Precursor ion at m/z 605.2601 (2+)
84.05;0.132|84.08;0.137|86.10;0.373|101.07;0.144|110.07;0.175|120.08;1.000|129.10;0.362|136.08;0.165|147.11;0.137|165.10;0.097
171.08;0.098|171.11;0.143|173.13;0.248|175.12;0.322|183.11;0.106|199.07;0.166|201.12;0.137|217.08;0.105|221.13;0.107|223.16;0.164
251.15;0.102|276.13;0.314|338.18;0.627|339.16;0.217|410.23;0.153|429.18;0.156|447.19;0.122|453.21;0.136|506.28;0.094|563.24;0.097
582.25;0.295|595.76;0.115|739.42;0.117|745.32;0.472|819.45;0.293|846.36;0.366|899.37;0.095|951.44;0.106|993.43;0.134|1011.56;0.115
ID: ESFTYEDYR
ID confidence: confident, 99%
PTMs: none
Chemical formula: C54H72N12O20
Calculated monoisotopic mass: 1208.4986 Da
Precursor mass error: +5.8 ppm
Share of listed intensity explained: 48%
Bond coverage: 7 of 8
From protein: Actin-histidine N-methyltransferase (Setd3, Q91WC0)
Location: 237-245
Taxon: Mus musculus
Precursor neutral mass: 1208.506 Da
Order not shown by the fragments: E1-S2
Peak annotations: y1 (175.12), y2 (338.18), y3 (453.21), y4 (582.25), y5 (745.32), y6 (846.36), y7 (993.43), b2 (217.08), b2-H2O (199.07), b4-H2O (447.19), immonium E-H2O (84.05), immonium F (120.08), immonium Y (136.08)

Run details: Taxonomy: Mus musculus. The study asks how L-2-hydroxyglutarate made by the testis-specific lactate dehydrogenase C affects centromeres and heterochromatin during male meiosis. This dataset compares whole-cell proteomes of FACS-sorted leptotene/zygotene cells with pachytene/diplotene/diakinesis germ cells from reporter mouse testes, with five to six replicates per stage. Protease: trypsin. Tandem mass spectra were obtained on Q Exactive Plus by means of HCD fragmentation.